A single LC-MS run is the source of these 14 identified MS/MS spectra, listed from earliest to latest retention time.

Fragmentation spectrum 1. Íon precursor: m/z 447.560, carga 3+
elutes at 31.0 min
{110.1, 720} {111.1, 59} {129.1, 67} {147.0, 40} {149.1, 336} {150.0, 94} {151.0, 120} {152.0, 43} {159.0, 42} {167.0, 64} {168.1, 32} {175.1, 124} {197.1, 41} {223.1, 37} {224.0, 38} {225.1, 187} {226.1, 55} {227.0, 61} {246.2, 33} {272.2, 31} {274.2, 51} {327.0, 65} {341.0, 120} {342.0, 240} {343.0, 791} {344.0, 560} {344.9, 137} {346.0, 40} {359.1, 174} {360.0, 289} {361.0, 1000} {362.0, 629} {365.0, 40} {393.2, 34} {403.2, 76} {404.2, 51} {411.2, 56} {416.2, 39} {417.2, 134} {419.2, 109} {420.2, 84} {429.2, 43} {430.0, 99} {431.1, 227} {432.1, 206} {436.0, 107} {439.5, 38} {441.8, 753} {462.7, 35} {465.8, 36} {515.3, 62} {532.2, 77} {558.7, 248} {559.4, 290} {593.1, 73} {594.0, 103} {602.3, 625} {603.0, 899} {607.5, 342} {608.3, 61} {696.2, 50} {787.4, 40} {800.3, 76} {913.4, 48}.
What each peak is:
110.1: imm H
175.1: y1
225.1: b2
393.2: b4-H2O
411.2: b4
417.2: y3
441.8: precursor-H2O+++
462.7: b8++
465.8: y7++
532.2: y4
558.7: y9++
602.3: y10++
Shortlist: {"HSSVLERDNQR": "very high"}
Modified residues: none; Chemical formula: C53H89N21O20

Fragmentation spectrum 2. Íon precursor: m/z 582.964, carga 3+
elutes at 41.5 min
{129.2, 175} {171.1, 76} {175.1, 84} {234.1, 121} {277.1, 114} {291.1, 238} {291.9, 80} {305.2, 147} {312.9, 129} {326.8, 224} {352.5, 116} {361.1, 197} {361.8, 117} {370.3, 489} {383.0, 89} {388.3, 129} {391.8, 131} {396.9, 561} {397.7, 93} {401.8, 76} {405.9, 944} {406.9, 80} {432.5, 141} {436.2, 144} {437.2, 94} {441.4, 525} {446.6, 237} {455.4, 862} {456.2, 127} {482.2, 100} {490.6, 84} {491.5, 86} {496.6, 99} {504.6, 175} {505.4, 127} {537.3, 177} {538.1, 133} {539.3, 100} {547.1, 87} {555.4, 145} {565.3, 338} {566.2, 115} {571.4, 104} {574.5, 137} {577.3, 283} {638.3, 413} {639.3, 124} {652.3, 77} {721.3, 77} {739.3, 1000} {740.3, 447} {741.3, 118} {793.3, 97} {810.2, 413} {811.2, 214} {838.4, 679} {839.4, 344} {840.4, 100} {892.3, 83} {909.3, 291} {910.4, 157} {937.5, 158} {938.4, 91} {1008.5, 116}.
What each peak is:
234.1: y2
291.1: b5++
305.2: y3
326.8: b6++
370.3: b7++ or y7++
396.9: b8-H2O++
405.9: b8++
436.2: y4
455.4: b9++
504.6: y10++ or b10++
537.3: y5
555.4: b11++
638.3: y6
639.3: y6 isotope
739.3: b7 or y7
810.2: y16++
838.4: y8
839.4: y8 isotope
909.3: b9
910.4: b9 isotope
937.5: y9
938.4: y9 isotope
1008.5: y10 or b10
Shortlist: {"KSNNHASAVVTTTMASK": "very high"}
Modified residues: none; Chemical formula: C71H123N23O26S

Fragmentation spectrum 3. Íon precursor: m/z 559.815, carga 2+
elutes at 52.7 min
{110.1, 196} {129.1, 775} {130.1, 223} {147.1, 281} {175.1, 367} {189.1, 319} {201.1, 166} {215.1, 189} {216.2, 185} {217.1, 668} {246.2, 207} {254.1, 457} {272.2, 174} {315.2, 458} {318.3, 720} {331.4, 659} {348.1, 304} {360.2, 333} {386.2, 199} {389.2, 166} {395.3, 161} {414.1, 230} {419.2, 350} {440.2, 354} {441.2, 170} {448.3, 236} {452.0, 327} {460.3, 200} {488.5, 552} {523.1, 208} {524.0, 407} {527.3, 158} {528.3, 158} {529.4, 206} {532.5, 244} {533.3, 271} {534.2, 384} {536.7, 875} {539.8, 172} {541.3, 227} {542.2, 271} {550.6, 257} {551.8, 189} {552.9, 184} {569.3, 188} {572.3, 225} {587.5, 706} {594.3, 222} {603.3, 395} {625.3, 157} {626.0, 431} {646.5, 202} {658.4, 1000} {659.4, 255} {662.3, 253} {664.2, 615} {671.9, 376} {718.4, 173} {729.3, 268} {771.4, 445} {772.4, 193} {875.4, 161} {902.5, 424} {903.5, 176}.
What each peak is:
147.1: y1
189.1: a2
217.1: b2
348.1: b3
386.2: y7++
389.2: y3
452.0: y8++
550.6: precursor-H2O++
587.5: y5
658.4: y6
659.4: y6 isotope
771.4: y7
772.4: y7 isotope
902.5: y8
903.5: y8 isotope
Shortlist: {"SEMLAVVNKK": "very high"}
Modified residues: none; Chemical formula: C48H87N13O15S

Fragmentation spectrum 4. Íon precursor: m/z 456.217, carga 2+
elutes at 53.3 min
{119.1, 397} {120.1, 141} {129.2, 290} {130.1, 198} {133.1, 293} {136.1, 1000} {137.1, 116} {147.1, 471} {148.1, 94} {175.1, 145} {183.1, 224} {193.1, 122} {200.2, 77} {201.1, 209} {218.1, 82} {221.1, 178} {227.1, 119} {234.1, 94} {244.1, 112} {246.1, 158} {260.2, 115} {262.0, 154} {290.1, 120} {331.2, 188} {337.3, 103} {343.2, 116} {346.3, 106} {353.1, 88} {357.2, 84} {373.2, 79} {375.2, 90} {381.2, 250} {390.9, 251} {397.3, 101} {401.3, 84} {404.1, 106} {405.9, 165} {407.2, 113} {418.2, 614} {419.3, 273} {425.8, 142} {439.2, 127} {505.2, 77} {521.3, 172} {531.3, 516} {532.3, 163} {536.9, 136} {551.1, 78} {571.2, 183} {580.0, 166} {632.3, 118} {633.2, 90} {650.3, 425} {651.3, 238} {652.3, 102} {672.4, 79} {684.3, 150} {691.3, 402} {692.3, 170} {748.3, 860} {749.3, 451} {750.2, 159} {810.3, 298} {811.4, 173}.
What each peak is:
147.1: y1
234.1: a2
260.2: y2
262.0: b2
373.2: b3-H2O
505.2: b4
521.3: y4
632.3: y5-H2O
650.3: y5
651.3: y5 isotope
810.3: y6
811.4: y6 isotope
Shortlist: {"TC(+57.02)ENFIK": "very high"}
Modified residues: carbamidomethylation on C2; Chemical formula: C39H62N10O13S

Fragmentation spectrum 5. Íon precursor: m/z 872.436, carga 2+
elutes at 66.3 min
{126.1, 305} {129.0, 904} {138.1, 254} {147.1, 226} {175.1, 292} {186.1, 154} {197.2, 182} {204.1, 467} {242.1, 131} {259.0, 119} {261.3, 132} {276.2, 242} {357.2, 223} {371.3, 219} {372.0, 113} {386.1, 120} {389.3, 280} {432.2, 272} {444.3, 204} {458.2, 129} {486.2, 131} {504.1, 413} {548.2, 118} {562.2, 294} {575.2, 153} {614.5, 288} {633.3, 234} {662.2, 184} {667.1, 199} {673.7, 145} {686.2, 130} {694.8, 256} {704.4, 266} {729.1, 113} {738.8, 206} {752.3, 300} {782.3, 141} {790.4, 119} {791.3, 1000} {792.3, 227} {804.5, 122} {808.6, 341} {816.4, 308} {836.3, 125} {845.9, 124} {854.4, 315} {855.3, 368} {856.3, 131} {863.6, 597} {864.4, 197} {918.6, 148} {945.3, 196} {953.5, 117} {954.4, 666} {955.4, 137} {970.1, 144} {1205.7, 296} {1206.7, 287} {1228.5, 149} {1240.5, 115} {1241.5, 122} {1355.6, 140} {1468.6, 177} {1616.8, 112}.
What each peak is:
175.1: y1
259.0: b2-NH3
276.2: b2
371.3: b3-H2O
389.3: b3
486.2: b4-H2O
504.1: b4
562.2: y6
575.2: b5
633.3: y7
662.2: b6
704.4: y8
790.4: b7
791.3: y9
792.3: y9 isotope
808.6: y16++
863.6: precursor-H2O++
953.5: b8
954.4: y10
955.4: y10 isotope
1240.5: y13
1355.6: y14
1468.6: y15
Shortlist: {"KFLDASQYSAAGGSSVR": "very high"}
Modified residues: none; Chemical formula: C75H118N22O26

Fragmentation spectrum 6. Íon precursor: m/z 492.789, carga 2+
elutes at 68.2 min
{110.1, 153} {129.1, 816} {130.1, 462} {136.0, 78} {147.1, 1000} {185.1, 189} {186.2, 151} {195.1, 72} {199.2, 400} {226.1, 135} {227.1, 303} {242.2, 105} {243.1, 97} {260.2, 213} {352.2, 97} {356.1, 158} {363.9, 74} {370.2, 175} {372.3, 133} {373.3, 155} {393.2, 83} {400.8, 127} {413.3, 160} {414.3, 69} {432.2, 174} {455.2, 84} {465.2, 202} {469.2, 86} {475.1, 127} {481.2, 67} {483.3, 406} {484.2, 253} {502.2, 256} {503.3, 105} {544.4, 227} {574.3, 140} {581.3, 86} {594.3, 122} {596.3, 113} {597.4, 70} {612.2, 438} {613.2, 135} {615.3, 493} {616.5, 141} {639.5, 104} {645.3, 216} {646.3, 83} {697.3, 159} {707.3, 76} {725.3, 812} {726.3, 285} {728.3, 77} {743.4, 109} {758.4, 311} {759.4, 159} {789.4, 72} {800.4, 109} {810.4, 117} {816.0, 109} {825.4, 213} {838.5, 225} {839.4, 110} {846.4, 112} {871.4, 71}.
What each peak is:
129.1: y1-H2O
147.1: y1
226.1: b2
242.2: y2-H2O
260.2: y2
373.3: y3
594.3: b5-H2O
612.2: b5
613.2: b5 isotope
697.3: a6
707.3: b6-H2O
725.3: b6
726.3: b6 isotope
759.4: y6
810.4: a7
838.5: b7
Shortlist: {"KPEEQLLK": "high"}
Modified residues: none; Chemical formula: C44H77N11O14

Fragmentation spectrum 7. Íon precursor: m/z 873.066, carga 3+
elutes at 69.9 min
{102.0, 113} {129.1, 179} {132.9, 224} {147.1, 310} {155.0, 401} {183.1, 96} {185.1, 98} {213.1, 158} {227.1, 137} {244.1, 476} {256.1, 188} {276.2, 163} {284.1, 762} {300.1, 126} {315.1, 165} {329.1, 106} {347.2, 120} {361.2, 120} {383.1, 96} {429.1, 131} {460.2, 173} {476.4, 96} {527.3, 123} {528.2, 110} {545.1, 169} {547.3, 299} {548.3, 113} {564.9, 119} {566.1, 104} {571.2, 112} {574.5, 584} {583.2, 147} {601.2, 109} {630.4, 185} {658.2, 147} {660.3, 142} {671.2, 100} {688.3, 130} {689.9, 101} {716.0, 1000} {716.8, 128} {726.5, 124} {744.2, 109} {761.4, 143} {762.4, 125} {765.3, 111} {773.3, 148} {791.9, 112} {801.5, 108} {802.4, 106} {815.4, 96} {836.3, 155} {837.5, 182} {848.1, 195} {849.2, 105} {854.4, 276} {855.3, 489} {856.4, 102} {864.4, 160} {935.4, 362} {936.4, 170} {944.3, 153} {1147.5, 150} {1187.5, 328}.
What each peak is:
129.1: y1-H2O
147.1: y1
227.1: b2-NH3
244.1: b2
276.2: y2
315.1: b3
347.2: y3
429.1: b4
460.2: y4
547.3: y5
548.3: y5 isotope
574.5: y11++
660.3: y6
671.2: b13++
716.0: y14++
761.4: y7
935.4: y9
936.4: y9 isotope
1147.5: y11
1187.5: b11 or y23++
Shortlist: {"DQANEGRESAEPGEPDSSTLSLAEK": "very high"}
Modified residues: none; Chemical formula: C105H169N31O47

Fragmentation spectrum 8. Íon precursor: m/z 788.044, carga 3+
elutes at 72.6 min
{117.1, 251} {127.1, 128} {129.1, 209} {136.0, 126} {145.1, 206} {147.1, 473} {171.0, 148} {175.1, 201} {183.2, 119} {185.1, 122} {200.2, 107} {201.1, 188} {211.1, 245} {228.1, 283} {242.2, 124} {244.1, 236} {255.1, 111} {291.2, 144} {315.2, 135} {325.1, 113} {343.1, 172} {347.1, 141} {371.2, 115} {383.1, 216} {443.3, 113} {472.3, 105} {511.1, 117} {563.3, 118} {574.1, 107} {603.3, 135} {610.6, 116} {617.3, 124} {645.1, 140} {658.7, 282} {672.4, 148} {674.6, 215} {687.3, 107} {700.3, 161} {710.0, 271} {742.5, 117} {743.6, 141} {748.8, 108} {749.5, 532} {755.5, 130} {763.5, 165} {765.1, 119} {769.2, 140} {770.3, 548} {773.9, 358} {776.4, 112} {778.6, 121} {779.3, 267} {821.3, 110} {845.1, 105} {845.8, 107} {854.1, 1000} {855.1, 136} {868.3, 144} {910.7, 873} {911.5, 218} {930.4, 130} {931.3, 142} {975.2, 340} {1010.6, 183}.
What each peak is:
175.1: y1
200.2: a2
211.1: b2-NH3
228.1: b2
315.2: a3
325.1: b3-H2O
343.1: b3
563.3: y4
610.6: y9++
710.0: y11++
773.9: y12++
821.3: y6
854.1: y13++
910.7: y14++
975.2: y15++
1010.6: y16++
Shortlist: {"VQDAELC(+57.02)QAQNRQEEFLQR": "very high"}
Modified residues: carbamidomethylation on C7; Chemical formula: C97H156N32O35S

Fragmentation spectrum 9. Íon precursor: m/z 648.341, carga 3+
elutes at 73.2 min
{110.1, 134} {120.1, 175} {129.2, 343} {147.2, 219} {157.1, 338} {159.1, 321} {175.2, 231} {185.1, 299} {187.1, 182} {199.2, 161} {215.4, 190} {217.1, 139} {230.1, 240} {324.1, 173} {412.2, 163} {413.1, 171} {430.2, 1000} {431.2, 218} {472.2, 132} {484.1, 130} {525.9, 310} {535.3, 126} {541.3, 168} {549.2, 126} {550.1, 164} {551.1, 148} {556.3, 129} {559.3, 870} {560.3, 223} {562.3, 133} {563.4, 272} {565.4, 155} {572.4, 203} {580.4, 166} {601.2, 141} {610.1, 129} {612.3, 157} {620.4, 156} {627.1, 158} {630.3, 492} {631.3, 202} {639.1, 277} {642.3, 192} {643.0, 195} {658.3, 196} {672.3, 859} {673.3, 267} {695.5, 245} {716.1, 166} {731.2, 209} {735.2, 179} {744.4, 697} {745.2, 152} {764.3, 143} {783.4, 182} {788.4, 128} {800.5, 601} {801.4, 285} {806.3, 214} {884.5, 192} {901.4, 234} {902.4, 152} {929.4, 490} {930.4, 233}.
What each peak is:
157.1: y1-H2O or a2
175.2: y1
185.1: b2
412.2: y4-H2O
430.2: y4
431.2: y4 isotope
472.2: b5
541.3: y5-H2O
559.3: y5
560.3: y5 isotope
563.4: b11-H2O++ or y10-H2O++
672.3: y6
673.3: y6 isotope
783.4: b8-NH3 or y7-NH3
800.5: y7
801.4: y7 isotope
901.4: y8
902.4: y8 isotope
929.4: b9
930.4: b9 isotope
Shortlist: {"ALDTAKEAEITQIEPTGR": "very high"}
Modified residues: none; Chemical formula: C82H139N23O31

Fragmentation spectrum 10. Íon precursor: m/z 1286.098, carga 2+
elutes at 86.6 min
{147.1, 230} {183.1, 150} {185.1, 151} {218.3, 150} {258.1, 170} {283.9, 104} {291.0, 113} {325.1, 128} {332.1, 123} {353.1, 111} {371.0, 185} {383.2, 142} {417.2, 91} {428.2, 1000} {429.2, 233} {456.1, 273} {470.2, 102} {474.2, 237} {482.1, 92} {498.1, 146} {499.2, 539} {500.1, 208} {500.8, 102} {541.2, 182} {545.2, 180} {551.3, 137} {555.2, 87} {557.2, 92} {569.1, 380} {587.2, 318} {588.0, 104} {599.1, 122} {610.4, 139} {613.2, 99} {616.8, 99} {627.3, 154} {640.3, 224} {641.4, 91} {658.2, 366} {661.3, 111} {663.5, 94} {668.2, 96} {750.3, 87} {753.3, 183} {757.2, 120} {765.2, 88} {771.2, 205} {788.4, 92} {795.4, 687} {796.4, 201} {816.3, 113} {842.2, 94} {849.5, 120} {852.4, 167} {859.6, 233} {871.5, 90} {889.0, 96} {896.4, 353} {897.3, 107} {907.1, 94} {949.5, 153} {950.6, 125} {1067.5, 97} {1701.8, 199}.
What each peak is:
147.1: y1
185.1: b2
383.2: b4-H2O
428.2: y4
429.2: y4 isotope
482.1: y5-NH3
498.1: b5-H2O
499.2: y5
500.1: y5 isotope
569.1: b6-H2O
587.2: b6
588.0: b6 isotope
627.3: y6
640.3: b7-H2O
641.4: b7-H2O isotope
658.2: b7
753.3: b8-H2O
771.2: b8
795.4: y8
796.4: y8 isotope
852.4: b9-H2O
896.4: y9
897.3: y9 isotope
Shortlist: {"LASEDAALVDDDEESDTPAQAPLAK": "very high"}
Modified residues: none; Chemical formula: C107H171N27O46

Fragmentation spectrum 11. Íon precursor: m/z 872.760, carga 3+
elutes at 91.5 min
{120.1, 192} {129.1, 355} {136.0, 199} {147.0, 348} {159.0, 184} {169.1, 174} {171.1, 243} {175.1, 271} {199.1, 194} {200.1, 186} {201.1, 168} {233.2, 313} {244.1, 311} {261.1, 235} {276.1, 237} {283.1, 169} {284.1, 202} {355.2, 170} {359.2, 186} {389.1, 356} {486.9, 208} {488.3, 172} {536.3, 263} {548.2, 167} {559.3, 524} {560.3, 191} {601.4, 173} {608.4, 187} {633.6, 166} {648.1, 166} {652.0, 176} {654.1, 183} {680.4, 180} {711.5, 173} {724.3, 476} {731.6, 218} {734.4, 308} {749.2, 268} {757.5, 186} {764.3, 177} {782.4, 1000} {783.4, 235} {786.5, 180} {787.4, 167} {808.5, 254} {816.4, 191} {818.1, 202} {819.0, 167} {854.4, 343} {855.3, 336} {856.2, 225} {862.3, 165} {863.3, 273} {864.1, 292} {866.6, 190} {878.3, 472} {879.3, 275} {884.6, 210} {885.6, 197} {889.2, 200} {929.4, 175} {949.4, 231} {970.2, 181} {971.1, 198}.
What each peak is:
159.0: b2
175.1: y1
244.1: b5++
359.2: b4
488.3: y4
648.1: y5
749.2: y6
878.3: y7
879.3: y7 isotope
949.4: y8
Shortlist: {"GTEAKPGQSNPVSIAETAETC(+57.02)IAER": "high"}
Modified residues: carbamidomethylation on C21; Chemical formula: C107H178N32O42S

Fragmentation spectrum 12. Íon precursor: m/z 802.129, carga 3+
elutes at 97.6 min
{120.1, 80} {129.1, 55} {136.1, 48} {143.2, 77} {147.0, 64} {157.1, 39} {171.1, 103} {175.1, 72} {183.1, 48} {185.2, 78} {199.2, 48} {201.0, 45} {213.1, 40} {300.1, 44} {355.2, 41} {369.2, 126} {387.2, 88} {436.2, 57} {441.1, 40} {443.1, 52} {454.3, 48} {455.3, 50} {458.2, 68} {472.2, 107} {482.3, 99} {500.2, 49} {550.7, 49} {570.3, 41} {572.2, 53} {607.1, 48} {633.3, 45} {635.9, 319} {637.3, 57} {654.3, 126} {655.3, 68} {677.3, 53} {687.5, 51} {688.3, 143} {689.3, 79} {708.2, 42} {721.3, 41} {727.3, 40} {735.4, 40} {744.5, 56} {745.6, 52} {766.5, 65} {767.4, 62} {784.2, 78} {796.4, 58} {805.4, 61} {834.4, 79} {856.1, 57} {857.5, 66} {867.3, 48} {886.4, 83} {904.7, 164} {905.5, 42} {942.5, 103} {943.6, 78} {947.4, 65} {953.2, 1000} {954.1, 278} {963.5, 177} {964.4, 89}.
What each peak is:
171.1: b2
175.1: y1
300.1: b3
369.2: b4-H2O
387.2: b4
441.1: y4-NH3
458.2: y4
472.2: a5
482.3: y9++ or b5-H2O
500.2: b5
635.9: y17+++
637.3: y6-NH3
654.3: y6
655.3: y6 isotope
735.4: y13++
856.1: y15++
904.7: y16++
953.2: y17++
963.5: y9
964.4: y9 isotope
Shortlist: {"GLESLPPLKLQQHPVLPVPGER": "very high"}
Modified residues: none; Chemical formula: C110H182N30O30

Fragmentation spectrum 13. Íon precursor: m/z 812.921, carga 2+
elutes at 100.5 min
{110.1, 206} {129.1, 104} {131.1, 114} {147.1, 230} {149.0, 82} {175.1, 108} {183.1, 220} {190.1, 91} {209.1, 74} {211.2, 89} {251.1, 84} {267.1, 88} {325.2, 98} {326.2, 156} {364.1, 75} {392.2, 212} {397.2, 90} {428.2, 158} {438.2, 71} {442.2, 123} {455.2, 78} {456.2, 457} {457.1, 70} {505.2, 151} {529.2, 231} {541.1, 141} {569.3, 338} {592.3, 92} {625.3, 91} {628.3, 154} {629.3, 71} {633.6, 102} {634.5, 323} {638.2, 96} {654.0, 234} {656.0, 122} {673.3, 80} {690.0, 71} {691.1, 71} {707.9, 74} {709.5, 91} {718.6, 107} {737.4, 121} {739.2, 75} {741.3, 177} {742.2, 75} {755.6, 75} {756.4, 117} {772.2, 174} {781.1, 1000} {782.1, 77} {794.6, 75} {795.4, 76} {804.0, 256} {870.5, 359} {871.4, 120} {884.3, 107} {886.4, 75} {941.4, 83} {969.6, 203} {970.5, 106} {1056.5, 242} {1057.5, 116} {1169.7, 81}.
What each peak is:
110.1: imm H
175.1: y1
190.1: b1
428.2: a3
438.2: b3-H2O
442.2: y4
456.2: b3
457.1: b3 isotope
529.2: y5
541.1: a4
569.3: b4
592.3: b10++
628.3: y6
629.3: y6 isotope
638.2: b5-H2O
654.0: y12++
656.0: b5
718.6: y13++
737.4: b6-H2O
741.3: y7
742.2: y7 isotope
804.0: precursor-H2O++
870.5: y8
871.4: y8 isotope
884.3: b7
969.6: y9
970.5: y9 isotope
1056.5: y10
1057.5: y10 isotope
1169.7: y11
Shortlist: {"(+42.01)-M(+15.99)EHLSVELVSGPLR": "very high"}
Modified residues: acetylation on the N-terminus and oxidation on M1; Chemical formula: C70H117N19O23S

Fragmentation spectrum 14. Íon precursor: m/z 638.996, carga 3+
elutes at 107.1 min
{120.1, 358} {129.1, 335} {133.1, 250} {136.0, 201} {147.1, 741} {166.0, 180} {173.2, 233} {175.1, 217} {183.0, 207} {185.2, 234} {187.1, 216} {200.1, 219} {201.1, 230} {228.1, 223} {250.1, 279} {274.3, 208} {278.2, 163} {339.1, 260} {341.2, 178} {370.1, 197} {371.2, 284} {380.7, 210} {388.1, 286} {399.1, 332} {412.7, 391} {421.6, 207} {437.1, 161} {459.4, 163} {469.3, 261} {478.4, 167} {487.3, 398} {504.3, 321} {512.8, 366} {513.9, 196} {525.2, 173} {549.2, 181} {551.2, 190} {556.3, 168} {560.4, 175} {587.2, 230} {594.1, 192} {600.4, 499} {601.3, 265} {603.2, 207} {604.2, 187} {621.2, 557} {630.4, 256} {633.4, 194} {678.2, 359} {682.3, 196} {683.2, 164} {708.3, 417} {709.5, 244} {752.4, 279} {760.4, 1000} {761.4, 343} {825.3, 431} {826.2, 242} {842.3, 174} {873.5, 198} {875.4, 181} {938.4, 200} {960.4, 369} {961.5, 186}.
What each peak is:
120.1: imm F
129.1: y1-H2O
147.1: y1
371.2: y3-NH3
380.7: y6++
388.1: y3
469.3: b8-H2O++ or y4-H2O
478.4: b8++
487.3: y4
512.8: b9-H2O++
549.2: b5-NH3
600.4: y5
678.2: b6-NH3
760.4: y6
761.4: y6 isotope
825.3: b7-NH3
826.2: b7-NH3 isotope
842.3: b7
873.5: y7
960.4: y8
961.5: y8 isotope
Shortlist: {"QNDAHEFLSLC(+57.02)LVQLK": "very high"}
Modified residues: carbamidomethylation on C11; Chemical formula: C84H135N23O26S

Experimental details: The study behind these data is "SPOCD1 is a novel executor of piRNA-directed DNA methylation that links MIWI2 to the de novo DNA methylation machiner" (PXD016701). Derived from Mus musculus. Recorded for this sample: material: foetal testis; time: embryonic day 16.5; genotype: Spocd1 HA-tagged (Spocd1HA/+); treatment: benzonase; extract: anti-HA immunoprecipitation. The protease used was trypsin. Fragment spectra were generated by HCD and measured on Orbitrap Fusion Lumos. Fragment m/z values are accurate only to about 0.5.